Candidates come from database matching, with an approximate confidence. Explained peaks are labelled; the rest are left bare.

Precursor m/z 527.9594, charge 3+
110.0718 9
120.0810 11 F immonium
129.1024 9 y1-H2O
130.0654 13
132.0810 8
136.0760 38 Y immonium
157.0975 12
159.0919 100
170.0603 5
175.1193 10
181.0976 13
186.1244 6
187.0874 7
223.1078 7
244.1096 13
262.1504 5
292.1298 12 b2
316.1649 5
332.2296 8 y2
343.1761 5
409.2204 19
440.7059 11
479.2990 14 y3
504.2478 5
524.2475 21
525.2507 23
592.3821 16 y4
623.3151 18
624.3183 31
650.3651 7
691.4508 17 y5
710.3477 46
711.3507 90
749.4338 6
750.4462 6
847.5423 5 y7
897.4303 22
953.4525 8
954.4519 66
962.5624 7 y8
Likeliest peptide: YQLSQDGVVLFK[+57.0215]K [fair] / YQLSQDGVVLFKK[+57.0215] [speculative]
These differ only in where the modification sits.

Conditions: Sample conditions: organism: Gallus gallus; fraction: high-pH fraction 7. Proteolysis was carried out with trypsin. For these measurements the instrument was Q Exactive and fragmentation was done by HCD.